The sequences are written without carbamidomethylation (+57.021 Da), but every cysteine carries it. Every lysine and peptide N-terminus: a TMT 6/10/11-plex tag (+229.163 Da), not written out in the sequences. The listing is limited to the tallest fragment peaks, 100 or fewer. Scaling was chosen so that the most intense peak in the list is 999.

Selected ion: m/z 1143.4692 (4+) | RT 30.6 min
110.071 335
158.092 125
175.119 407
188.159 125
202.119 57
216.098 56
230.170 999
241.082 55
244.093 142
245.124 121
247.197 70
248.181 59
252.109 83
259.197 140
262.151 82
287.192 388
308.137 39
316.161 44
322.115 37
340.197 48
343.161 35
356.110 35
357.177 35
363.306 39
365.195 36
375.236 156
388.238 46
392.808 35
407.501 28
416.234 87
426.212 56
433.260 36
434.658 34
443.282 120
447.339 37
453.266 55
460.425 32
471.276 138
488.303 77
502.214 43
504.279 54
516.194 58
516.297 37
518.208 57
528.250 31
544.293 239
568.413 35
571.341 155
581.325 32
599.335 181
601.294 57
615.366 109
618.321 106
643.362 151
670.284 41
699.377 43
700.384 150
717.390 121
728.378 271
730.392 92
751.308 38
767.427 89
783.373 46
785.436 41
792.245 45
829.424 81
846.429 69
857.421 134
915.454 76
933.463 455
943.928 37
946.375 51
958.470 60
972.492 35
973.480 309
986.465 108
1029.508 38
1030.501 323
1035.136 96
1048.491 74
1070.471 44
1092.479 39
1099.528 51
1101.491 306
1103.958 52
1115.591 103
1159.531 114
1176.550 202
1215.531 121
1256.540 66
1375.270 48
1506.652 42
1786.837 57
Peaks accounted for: y1 +R 175.12, y2 +S 262.15, y3 +L 375.24, y4 +E 504.28, y5 +N 618.32, y6 +V 717.39, y7 +E 846.43, y8 +S 933.46, y9 +D 1048.49, y10 +Q 1176.55, b1 +G 287.19, b3 +PS 471.28, b4 +Q 599.34, b5 +E 728.38, b6 +E 857.42, b7 +E 986.47, b8 +D 1101.49, b9 +N 1215.53, y1-NH3 158.09, y2-NH3 245.12, y5-NH3 601.29, y6-H2O 699.38, y8-H2O 915.45, y10-NH3 1159.53, b3-H2O 453.27, b4-H2O 581.33, a1 259.20, a3 443.28, a4 571.34, a5 700.38, a6 829.42, a7 958.47, internal SQ 216.10, internal QD 244.09, internal NH 252.11, internal EVN 343.16, internal NEL 357.18, internal QEEE 516.19, Imm-H 110.07, whole tag 230.17
Proposed peptides:
1) GPSQEEEDNHS[+79.9663]DEEDRAS[+79.9663]EPKS[+79.9663]QDQDSEVNELSR, 90%
Elemental formula: C167[13C]8H277N50[15N]2O85P3 | Calculated mass: 4569.8373 Da | Precursor error: +2.3 ppm | Bond coverage: 18 of 33 | Source protein: Zinc finger CCCH domain-containing protein 18 (ZC3H18, Q86VM9) | Residues: 57-90 | Species: Homo sapiens

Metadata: Source species: Homo sapiens. Experimental condition: strain: SGBS; material: preadipocyte cells; extract: TiO2-enriched phosphopeptides; multiplexed conditions: control and GPR146 knockdown, 3 replicates each. Enzyme: trypsin. Measured on Orbitrap Fusion Lumos (HCD).